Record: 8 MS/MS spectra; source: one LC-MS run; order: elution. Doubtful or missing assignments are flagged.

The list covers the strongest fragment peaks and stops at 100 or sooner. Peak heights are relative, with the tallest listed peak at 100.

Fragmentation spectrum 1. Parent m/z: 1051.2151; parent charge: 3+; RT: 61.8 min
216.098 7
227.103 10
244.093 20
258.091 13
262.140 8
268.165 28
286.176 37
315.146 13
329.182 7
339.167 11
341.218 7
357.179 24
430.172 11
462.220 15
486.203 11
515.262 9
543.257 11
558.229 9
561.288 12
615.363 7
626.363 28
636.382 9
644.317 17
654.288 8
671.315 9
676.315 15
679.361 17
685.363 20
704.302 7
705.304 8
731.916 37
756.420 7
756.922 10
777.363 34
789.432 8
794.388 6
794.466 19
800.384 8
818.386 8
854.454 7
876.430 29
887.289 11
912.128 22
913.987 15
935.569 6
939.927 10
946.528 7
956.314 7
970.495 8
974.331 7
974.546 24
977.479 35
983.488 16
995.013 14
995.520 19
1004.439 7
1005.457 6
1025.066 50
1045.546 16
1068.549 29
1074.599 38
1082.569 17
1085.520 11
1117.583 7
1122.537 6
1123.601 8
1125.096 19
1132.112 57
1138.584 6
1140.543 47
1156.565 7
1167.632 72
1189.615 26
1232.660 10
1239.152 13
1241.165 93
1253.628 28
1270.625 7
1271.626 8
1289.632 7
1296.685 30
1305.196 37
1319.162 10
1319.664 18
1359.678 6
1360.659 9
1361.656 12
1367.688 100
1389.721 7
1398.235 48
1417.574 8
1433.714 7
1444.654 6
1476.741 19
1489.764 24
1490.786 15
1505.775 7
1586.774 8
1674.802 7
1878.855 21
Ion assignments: y8 at 794.466 | y14(2+) at 731.916 | y15(2+) +D at 789.432 | y19(2+) at 974.546 | y20(2+) +T at 1025.066 | y21(2+) +V at 1074.599 | y22(2+) +D at 1132.112 | y23(2+) +A at 1167.632 | y24(2+) +F at 1241.165 | y25(2+) +Q at 1305.196 | y26(2+) +W at 1398.235 | b3 +LN[Deamidated]Q at 357.179 | b4 +W at 543.257 | b5 +Q at 671.315 | b6 +F at 818.386 | b24(2+) at 1319.162 | y22-17(2+) at 1123.601 | y24-17(2+) at 1232.660 | y25-17(2+) at 1296.685 | y26-17(2+) at 1389.721 | b3-18 at 339.167 | b5-17 at 654.288 | a3 at 329.182 | a4 at 515.262 | precursor-17(3+) at 1045.546 | int GVAL at 341.218 | int N[Deamidated]QW at 430.172 | int N[Deamidated]QWQ at 558.229 | b24(2+) M+1 at 1319.664
Hits:
1. LN[Deamidated]QWQFADVTGSLIDQLGVRDHAAGVALR (0.90)
Molecular formula: C139H219N41O43
Calculated mass: 3150.6210 Da
Bond coverage: 12 of 28

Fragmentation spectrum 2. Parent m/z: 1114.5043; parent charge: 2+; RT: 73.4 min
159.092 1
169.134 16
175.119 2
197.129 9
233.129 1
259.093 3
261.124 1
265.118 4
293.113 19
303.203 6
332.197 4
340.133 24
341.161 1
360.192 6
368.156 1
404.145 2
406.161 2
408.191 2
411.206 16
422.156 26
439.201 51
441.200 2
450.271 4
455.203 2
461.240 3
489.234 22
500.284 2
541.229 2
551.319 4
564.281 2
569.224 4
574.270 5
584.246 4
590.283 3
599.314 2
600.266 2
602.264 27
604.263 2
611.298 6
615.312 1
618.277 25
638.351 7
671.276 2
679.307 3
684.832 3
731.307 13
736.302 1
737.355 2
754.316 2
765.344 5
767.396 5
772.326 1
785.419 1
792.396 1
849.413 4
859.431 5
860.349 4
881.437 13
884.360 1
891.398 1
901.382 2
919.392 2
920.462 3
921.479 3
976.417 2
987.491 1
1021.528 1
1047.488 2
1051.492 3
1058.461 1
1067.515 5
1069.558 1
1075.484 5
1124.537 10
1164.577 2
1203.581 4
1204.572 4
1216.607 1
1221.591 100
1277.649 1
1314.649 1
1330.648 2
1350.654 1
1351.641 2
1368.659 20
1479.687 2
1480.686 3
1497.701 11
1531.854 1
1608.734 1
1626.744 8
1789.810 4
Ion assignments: y3 +GVK at 303.203 | y4 +F at 450.271 | y5 +T at 551.319 | y6 +S at 638.351 | y7 +E at 767.396 | y8 +N at 881.437 | y9 +W at 1067.515 | y10 +G at 1124.537 | y11 +P at 1221.591 | y11(2+) at 611.298 | y12 +F at 1368.659 | y12(2+) at 684.832 | y13 +E at 1497.701 | y14 +E at 1626.744 | y15 +Y at 1789.810 | b3 +C[Pyro-carbamidomethyl]VP at 340.133 | b4 +V at 439.201 | b5 +Y at 602.264 | b6 +E at 731.307 | b7 +E at 860.349 | y11-18 at 1203.581 | y11-17 at 1204.572 | y12-18 at 1350.654 | y12-17 at 1351.641 | y13-18 at 1479.687 | y13-17 at 1480.686 | y14-18 at 1608.734 | a4 at 411.206 | a5 at 574.270 | int VP-28 at 169.134 | int VP at 197.129 | int EE at 259.093 | int YE-28 at 265.118 | int YE at 293.113 | int PGW at 341.161 | int PVY at 360.192 | int YEE-18 at 404.145 | int EEF at 406.161 | int YEE at 422.156 | int PGWN at 455.203 | int PVYE at 489.234 | int YEEF at 569.224 | int PGWNE at 584.246 | int PVYEE at 618.277 | int PGWNES at 671.276 | int PVYEEF at 765.344 | immonium W at 159.092
Hits:
1. C[Pyro-carbamidomethyl]VPVYEEFPGWNESTFGVK (0.70)

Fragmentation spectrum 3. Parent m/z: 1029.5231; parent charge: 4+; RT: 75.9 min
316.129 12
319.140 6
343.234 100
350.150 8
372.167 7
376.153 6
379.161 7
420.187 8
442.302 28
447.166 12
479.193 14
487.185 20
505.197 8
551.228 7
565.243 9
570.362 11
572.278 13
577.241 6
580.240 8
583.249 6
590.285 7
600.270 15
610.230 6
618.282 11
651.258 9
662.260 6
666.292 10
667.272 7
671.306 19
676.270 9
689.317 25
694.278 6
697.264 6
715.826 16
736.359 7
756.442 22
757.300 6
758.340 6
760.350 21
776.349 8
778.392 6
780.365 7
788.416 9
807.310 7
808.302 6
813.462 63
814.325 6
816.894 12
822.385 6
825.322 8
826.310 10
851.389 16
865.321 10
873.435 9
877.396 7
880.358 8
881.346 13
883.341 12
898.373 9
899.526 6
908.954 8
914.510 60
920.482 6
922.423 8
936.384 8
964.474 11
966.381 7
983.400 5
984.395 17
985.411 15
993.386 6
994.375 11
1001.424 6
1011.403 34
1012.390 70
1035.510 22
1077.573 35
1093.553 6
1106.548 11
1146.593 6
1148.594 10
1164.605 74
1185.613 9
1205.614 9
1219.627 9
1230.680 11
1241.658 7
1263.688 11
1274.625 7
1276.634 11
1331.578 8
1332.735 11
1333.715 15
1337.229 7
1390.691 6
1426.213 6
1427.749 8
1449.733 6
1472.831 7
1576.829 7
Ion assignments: y3 +PVK at 343.234 | y4 +V at 442.302 | y5 +Q at 570.362 | y6 +W at 756.442 | y7 +G at 813.462 | y8 +T at 914.510 | y9 +Y at 1077.573 | y10 +S at 1164.605 | y13 +DAV at 1449.733 | y23(2+) at 1241.658 | y25(2+) +AL at 1333.715 | b4 at 505.197 | b5 +L at 618.282 | b6 +A at 689.317 | b7 +S at 776.349 | b8 +T at 877.396 | b25(2+) at 1276.634 | b27(2+) +ID at 1390.691 | b28(2+) +A at 1426.213 | y10-18 at 1146.593 | b4-18 at 487.185 | b5-18 at 600.270 | b6-18 at 671.306 | b7-18 at 758.340 | b13-18 at 1331.578 | a5 at 590.285 | int GWQ at 372.167 | int LDM[Oxidation] at 376.153
Hits:
1. ELDM[Oxidation]LASTGEQASVALLAIALHGEDIDAVSYTGWQVPVK picked at isotope +1 (0.99)
Molecular formula: C182H289N45O61S
Calculated mass: 4113.0616 Da
Bond coverage: 19 of 38
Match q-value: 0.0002

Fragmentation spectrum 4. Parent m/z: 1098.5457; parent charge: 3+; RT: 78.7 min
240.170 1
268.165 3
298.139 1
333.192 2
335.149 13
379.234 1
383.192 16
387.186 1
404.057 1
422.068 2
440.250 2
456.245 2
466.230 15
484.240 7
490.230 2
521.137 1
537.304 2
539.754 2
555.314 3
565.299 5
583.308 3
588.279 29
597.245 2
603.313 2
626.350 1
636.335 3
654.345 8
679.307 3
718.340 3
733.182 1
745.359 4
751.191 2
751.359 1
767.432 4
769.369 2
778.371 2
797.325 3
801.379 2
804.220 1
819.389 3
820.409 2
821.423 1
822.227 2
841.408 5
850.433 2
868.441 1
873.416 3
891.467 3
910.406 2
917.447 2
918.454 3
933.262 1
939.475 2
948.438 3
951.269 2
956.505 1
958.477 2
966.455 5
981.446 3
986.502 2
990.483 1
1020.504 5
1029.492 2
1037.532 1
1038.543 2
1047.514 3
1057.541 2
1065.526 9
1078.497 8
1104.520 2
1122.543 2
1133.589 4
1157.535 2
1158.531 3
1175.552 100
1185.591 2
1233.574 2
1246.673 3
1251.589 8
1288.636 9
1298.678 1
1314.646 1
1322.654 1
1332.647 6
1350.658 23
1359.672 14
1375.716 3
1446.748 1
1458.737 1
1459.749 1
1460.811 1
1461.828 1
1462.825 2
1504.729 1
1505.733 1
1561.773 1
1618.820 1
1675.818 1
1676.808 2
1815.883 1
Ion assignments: y2 +C[Carbamidomethyl]R at 335.149 | y4 +FD at 597.245 | y6 +AE at 797.325 | y7 +L at 910.406 | y8 +A at 981.446 | y9 +P at 1078.497 | y9(2+) at 539.754 | y10 +P at 1175.552 | y10(2+) at 588.279 | y11 +L at 1288.636 | y12 +A at 1359.672 | y13 +V at 1458.737 | b5 at 490.230 | b6 +L at 603.313 | b7 +D at 718.340 | b8 +T at 819.389 | b9 +F at 966.455 | b10 +V at 1065.526 | b11 +G at 1122.543 | b12 +E at 1251.589 | b13 +V at 1350.658 | b15 +PG at 1504.729 | y10-18 at 1157.535 | y10-17 at 1158.531 | b8-18 at 801.379 | b9-18 at 948.438 | b10-18 at 1047.514 | b12-18 at 1233.574 | b13-18 at 1332.647 | b18-18 at 1815.883 | a10 at 1037.532 | a13 at 1322.654 | int PGL at 268.165 | int ALPP at 379.234 | int GEVP at 383.192 | int GLDT at 387.186 | int PGLDT at 484.240 | int PGLDTV at 583.308 | a10 M+1 at 1038.543 | y13 M+1 at 1459.749 | b15 M+1 at 1505.733
Hits:
1. FGGVELDTFVGEVPGLDTVALPPALAEFDC[Carbamidomethyl]R picked at isotope +2 (0.99)
Molecular formula: C149H227N35O47S
Calculated mass: 3290.6169 Da
Bond coverage: 20 of 30
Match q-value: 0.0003

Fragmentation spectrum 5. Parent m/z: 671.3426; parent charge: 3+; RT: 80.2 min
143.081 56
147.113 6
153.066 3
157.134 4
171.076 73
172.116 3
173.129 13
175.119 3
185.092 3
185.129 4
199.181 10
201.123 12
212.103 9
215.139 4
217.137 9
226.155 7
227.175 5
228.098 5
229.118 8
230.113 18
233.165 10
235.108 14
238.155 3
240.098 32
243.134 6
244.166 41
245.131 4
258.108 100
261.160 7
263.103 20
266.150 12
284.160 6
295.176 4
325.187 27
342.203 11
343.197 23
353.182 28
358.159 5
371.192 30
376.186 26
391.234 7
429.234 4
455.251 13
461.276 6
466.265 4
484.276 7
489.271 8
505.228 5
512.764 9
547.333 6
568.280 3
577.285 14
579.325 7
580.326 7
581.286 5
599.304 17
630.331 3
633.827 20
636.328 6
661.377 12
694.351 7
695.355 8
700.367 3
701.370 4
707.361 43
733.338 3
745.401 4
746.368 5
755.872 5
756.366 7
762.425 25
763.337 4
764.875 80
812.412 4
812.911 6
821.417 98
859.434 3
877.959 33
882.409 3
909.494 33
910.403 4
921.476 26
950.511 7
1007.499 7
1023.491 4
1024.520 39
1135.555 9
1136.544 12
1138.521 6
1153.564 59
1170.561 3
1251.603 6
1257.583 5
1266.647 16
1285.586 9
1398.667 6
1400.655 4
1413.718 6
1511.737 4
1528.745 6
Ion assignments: y1 +K at 147.113 | y2 +P at 244.166 | y3 +F at 391.234 | y4 +R at 547.333 | y5 +N at 661.377 | y6 +T at 762.425 | y7 +F at 909.494 | y7(2+) at 455.251 | y8 +D at 1024.520 | y8(2+) at 512.764 | y9 +E at 1153.564 | y9(2+) at 577.285 | y10 +I at 1266.647 | y10(2+) at 633.827 | y11 +F at 1413.718 | y11(2+) at 707.361 | y12 +D at 1528.745 | y12(2+) at 764.875 | y13(2+) +L at 821.417 | y14(2+) +L at 877.959 | y15(2+) +S at 921.476 | b2 +[Delta:H(2)C(2)]-SG at 171.076 | b3 +S at 258.108 | b4 +L at 371.192 | b5 +L at 484.276 | b6 +D at 599.304 | b7 +F at 746.368 | y2-18 at 226.155 | y6-17 at 745.401 | y8-17 at 1007.499 | y9-18 at 1135.555 | y9-17 at 1136.544 | y9-18(2+) at 568.280 | y12-18(2+) at 755.872 | y12-17(2+) at 756.366 | y13-18(2+) at 812.412 | y13-17(2+) at 812.911 | b2-18 at 153.066 | b3-18 at 240.098 | b4-18 at 353.182 | b5-18 at 466.265 | a2 at 143.081 | a3 at 230.113 | a4 at 343.197 | int SL-28 at 173.129 | int LL-28 at 199.181 | int SL at 201.123 | int IE-28 at 215.139 | int LL at 227.175 | int LD at 229.118 | int FI-28 at 233.165 | int DF-28 at 235.108 | int IE at 243.134 | int FI at 261.160 | int DF at 263.103 | int LLD at 342.203 | int IED at 358.159 | int LDF at 376.186 | int SLLD at 429.234 | int LLDF at 489.271 | int DFIE at 505.228
Hits:
1. [Delta:H(2)C(2)]-SGSLLDFIEDFTNRFPK (0.85)
Calculated mass: 2011.0051 Da
Bond coverage: 15 of 16
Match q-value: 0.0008

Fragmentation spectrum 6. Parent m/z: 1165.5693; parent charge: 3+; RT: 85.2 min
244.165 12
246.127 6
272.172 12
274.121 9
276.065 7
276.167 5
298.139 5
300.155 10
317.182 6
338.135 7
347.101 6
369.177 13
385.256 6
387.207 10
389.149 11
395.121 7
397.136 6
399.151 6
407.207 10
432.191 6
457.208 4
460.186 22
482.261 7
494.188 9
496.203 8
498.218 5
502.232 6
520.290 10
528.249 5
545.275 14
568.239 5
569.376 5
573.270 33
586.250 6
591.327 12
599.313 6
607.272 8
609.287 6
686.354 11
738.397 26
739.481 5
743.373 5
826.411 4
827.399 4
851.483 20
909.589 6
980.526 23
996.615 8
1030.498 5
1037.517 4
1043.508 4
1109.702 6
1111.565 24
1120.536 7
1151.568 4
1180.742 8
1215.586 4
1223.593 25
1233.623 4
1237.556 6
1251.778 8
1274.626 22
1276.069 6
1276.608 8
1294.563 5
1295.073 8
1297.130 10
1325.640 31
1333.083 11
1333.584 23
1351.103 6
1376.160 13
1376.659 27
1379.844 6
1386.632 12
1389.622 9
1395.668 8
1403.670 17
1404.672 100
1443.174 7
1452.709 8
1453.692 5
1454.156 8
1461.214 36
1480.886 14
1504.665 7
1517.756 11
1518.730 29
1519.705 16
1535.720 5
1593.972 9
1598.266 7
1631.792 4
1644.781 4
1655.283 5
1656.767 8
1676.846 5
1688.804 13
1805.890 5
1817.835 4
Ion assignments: y2 +TR at 276.167 | y3 +M at 407.207 | y4 +L at 520.290 | y5 +A at 591.327 | y6 +F at 738.397 | y7 +L at 851.483 | y8 +E at 980.526 | y9 +M at 1111.565 | y10 +Y at 1274.626 | y11 +E at 1403.670 | y13 +LD at 1631.792 | y14 +G at 1688.804 | y15 +E at 1817.835 | y20(2+) at 1223.593 | y21(2+) +F at 1297.130 | y22(2+) +G at 1325.640 | y23(2+) +T at 1376.160 | y24(2+) +G at 1404.672 | y25(2+) +I at 1461.214 | y26(2+) +L at 1517.756 | y28(2+) +DC[Carbamidomethyl] at 1655.283 | b3 +LAD at 300.155 | b4 +C[Carbamidomethyl] at 460.186 | b5 +L at 573.270 | b6 +I at 686.354 | b7 +G at 743.373 | b15 at 1676.846 | b16 +E at 1805.890 | y11-17 at 1386.632 | y24-18(2+) at 1395.668 | y25-17(2+) at 1452.709 | b8-18 at 826.411 | b10-18 at 1030.498 | b25-18(2+) at 1443.174 | b27-17(2+) at 1535.720 | a4 at 432.191 | a5 at 545.275 | int C[Carbamidomethyl]L-28 at 246.127 | int C[Carbamidomethyl]L at 274.121 | int DC[Carbamidomethyl] at 276.065 | int ADC[Carbamidomethyl] at 347.101 | int C[Carbamidomethyl]LI at 387.207 | int DC[Carbamidomethyl]L at 389.149 | int DC[Carbamidomethyl]LI at 502.232 | y23(2+) M+1 at 1376.659
Hits:
1. LADC[Carbamidomethyl]LIGTGFPFRDLEGLDEYMELFALMTR picked at isotope +1 (0.99)
Molecular formula: C157H241N37O47S3
Calculated mass: 3492.6768 Da
Bond coverage: 22 of 29
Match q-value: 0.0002

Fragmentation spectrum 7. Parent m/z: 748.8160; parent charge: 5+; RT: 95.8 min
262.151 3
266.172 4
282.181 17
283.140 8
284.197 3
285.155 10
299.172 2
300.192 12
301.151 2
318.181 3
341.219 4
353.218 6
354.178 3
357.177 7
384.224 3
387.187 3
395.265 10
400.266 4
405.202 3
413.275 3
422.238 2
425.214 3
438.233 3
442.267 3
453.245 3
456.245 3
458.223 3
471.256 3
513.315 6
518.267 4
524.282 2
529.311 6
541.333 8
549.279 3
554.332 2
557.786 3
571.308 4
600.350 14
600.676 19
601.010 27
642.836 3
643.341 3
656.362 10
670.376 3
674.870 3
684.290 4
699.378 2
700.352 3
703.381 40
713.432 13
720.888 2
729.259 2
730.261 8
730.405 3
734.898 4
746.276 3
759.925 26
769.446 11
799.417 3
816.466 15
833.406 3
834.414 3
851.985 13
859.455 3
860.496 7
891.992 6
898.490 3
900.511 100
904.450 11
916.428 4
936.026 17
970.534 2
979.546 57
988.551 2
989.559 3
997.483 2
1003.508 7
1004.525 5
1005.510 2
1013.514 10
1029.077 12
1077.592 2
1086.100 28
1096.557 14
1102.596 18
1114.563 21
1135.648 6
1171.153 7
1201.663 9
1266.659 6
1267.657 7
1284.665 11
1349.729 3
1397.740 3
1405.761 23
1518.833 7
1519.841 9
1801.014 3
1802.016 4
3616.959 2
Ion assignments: y3 +RPK at 400.266 | y4 +E at 529.311 | y5 +A at 600.350 | y6 +L at 713.432 | y7 +F at 860.496 | y8 +Q at 988.551 | y9 +N at 1102.596 | y10 +V at 1201.663 | y11(2+) +F at 674.870 | y12 +G at 1405.761 | y12(2+) at 703.381 | y13 +L at 1518.833 | y13(2+) at 759.925 | y14(2+) +L at 816.466 | y15(2+) +A at 851.985 | y16(2+) +P at 900.511 | y16(3+) at 600.676 | y17(2+) +A at 936.026 | y18(2+) +S at 979.546 | y19(2+) +V at 1029.077 | y20(2+) +N at 1086.100 | y22(2+) +AV at 1171.153 | b3 +VVT at 300.192 | b4 +L at 413.275 | b5 +Q at 541.333 | b6 +D at 656.362 | b7 +L at 769.446 | b8 +E at 898.490 | b9 +D at 1013.514 | b10 +T at 1114.563 | b12 +LG at 1284.665 | b13 +I at 1397.740 | y7-17(2+) at 422.238 | y16-17(2+) at 891.992 | y20-17(2+) at 1077.592 | b3-18 at 282.181 | b4-18 at 395.265 | b10-18 at 1096.557 | b12-18 at 1266.659 | int NVS-18 at 283.140 | int LGI at 284.197 | int AVN at 285.155 | int NVS at 301.151 | int LGF at 318.181 | int GIAV at 341.219 | int APAL at 353.218 | int LQD at 357.177 | int AVNV at 384.224 | int DTLG at 387.187 | int VTLQ at 442.267 | int TLQD at 458.223 | y16(3+) M+1 at 601.010 | y8 M+1 at 989.559 | b12-18 M+1 at 1267.657 | y13 M+1 at 1519.841
Hits:
1. VVTLQDLEDTLGIAVNVSAPALLGFVNQFLAERPK picked at isotope +2 (0.99)
Molecular formula: C170H277N43O51
Calculated mass: 3737.0404 Da
Bond coverage: 28 of 34
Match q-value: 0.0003

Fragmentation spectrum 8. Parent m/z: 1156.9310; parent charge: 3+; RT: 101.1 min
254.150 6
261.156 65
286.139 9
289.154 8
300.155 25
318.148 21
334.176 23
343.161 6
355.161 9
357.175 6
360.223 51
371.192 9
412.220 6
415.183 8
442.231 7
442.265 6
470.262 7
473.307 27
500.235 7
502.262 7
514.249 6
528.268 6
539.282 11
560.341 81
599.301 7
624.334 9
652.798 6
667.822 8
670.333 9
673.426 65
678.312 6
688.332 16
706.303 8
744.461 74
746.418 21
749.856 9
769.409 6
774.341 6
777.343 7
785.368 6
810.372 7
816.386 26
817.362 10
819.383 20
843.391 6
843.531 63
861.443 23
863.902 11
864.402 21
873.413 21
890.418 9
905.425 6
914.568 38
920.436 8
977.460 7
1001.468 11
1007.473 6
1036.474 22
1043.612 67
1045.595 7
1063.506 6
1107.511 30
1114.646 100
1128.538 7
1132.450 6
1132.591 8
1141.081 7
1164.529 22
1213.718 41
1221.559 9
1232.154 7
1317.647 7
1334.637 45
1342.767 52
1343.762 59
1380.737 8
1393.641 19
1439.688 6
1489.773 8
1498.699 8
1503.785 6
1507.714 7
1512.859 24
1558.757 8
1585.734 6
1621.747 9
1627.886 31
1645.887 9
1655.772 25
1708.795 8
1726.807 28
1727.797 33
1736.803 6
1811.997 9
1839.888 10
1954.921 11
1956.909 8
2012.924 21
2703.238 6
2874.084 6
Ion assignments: y3 +GGK at 261.156 | y4 +V at 360.223 | y5 +I at 473.307 | y6 +S at 560.341 | y7 +L at 673.426 | y8 +A at 744.461 | y9 +V at 843.531 | y10 +A at 914.568 | y11 +E at 1043.612 | y12 +A at 1114.646 | y13 +V at 1213.718 | y14 +E at 1342.767 | y16 +GI at 1512.859 | y17 +D at 1627.886 | y19 +AI at 1811.997 | b3 +GLY at 334.176 | b5 +PA at 502.262 | b7 +GE at 688.332 | b9 +GA at 816.386 | b10 +G at 873.413 | b11 +Y at 1036.474 | b12 +A at 1107.511 | b13 +G at 1164.529 | b14 +G at 1221.559 | b15 +I at 1334.637 | b18 +YSA at 1655.772 | b19 +A at 1726.807 | b20 +I at 1839.888 | b21 +D at 1954.921 | b19-18 at 1708.795 | int IDG at 286.139 | int AID at 300.155 | int PAGE at 355.161 | int AIDG at 357.175 | int AAID at 371.192 | int DGIE at 415.183 | y14 M+1 at 1343.762 | b19 M+1 at 1727.797
Hits:
1. GLYPAGEGAGYAGGIYSAAIDGIEVAEAVALSIVGGK picked at isotope +2 (0.99)
Molecular formula: C156H244N38O51
Calculated mass: 3465.7668 Da
Bond coverage: 26 of 36
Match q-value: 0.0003

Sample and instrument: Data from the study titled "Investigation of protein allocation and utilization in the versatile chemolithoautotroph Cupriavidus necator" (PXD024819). Species: Cupriavidus necator H16. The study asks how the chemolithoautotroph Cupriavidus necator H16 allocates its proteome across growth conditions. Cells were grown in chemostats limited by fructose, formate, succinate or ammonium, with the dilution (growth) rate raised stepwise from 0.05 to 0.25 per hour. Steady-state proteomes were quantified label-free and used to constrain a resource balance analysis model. Recorded for this sample: strain: H16 (DSM 428); genome: GCA_000009285.2; material: whole cells; setting: chemostat steady state; medium: minimal medium, ammonium limitation (fructose carbon source); dilution rate: 0.20 per hour. The proteins were cleaved with trypsin. Data were collected with HCD fragmentation on Q Exactive HF.